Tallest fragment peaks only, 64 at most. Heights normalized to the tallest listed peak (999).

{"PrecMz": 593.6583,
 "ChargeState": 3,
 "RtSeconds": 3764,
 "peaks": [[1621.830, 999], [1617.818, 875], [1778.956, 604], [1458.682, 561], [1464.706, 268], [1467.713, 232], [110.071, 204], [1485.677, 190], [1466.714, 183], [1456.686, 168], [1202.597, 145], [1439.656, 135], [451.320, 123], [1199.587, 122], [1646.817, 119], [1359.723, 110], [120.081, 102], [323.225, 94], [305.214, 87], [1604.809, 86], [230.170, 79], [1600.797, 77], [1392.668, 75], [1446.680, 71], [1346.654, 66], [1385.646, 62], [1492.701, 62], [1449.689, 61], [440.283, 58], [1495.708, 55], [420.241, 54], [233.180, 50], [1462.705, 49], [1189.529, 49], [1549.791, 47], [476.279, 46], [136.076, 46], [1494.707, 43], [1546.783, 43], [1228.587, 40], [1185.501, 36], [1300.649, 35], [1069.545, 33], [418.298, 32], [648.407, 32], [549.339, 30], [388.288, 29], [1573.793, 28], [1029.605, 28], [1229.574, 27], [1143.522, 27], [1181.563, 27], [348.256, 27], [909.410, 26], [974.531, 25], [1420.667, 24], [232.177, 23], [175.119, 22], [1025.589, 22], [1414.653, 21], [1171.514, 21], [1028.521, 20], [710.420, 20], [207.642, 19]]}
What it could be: no reliable match

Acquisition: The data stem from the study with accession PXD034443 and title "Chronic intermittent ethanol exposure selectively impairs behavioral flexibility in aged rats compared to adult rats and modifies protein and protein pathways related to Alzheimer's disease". Species of origin: Rattus norvegicus. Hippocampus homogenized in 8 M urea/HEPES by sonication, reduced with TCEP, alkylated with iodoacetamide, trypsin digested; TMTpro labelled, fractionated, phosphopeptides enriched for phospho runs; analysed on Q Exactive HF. Sample details: material: hippocampus; time: aged (70 weeks old at start); tmt mix: ethanol gavage and water gavage rats; fraction: 23. The sample was digested using trypsin. For these measurements the instrument was Q Exactive HF.